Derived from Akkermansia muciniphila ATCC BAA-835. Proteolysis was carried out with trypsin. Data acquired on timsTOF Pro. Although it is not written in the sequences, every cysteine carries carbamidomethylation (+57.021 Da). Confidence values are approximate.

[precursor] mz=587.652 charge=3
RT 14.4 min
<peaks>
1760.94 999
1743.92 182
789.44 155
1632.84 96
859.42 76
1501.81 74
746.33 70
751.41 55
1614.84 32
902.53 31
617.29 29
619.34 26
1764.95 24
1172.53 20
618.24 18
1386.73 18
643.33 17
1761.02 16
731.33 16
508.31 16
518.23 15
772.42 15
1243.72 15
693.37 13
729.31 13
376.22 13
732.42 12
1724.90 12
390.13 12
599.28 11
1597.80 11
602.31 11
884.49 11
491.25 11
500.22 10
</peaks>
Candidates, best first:
- KMEEVEIIGIKDTQK 99%
PTMs: none
Theoretical neutral mass: 1759.9390 Da
Explained intensity: 85%
Backbone bonds with an ion: 12 of 14
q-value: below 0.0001
Observed mass: 1759.934 Da
Labelled peaks: y3 = 376.22, y4 = 491.25, y5 = 619.34, y6 = 732.42, y7 = 789.44, y8 = 902.53, y9²⁺ = 508.31, y11 = 1243.72, y13 = 1501.81, y13²⁺ = 751.41, y14 = 1632.84, b4 = 518.23, b5 = 617.29, b6 = 746.33, b7 = 859.42, b12²⁺ = 693.37, b14 = 1614.84, y5-NH3 = 602.31, y7-NH3 = 772.42, b4-H2O = 500.22, b5-H2O = 599.28, b6-NH3 = 729.31, b14-NH3 = 1597.80, p = 1760.94, int MEE = 390.13